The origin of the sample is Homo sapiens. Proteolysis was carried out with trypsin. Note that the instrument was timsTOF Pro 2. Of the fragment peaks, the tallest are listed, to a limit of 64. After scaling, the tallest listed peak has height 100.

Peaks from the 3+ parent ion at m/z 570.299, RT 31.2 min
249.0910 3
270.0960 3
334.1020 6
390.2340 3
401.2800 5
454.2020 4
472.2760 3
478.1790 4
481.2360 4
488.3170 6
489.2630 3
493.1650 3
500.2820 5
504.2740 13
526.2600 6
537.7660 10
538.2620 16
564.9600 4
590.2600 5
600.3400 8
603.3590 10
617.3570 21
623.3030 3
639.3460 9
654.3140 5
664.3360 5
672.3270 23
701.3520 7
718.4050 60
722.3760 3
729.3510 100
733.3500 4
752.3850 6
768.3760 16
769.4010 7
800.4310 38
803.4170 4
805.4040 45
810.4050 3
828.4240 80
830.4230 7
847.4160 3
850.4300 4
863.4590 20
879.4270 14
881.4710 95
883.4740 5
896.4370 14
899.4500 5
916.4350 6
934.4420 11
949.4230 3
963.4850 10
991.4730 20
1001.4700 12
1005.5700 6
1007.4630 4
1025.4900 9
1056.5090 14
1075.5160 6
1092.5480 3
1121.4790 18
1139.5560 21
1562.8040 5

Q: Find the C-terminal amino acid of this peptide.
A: Lysine (K)

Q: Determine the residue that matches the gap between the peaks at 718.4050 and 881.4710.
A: The separation is 163.0660, consistent with tyrosine (Y) at residue mass 163.0633.

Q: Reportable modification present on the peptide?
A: No, none to report.

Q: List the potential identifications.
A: {"LRTEGDGVYTLNDKK": "99%"}

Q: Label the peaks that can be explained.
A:
b7 729.3510
y7 881.4710
b8 828.4240
y6 718.4050
b6 672.3270
y5 617.3570
b9 991.4730
y7-18 863.4590
b10-17(2+) 538.2620
y4 504.2740
a9 963.4850
b10-18(2+) 537.7660
y5-17 600.3400
a7 701.3520
b10-17 1075.5160
b6-18 654.3140
b14 1562.8040
b4 500.2820
y3 390.2340
b8-18 810.4050
b10 1092.5480

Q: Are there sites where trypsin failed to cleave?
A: Count: 2. Location: after R2 and K14.

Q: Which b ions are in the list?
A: b4, b6, b7, b8, b9, b10 and b14.

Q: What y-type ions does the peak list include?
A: y3, y4, y5, y6 and y7.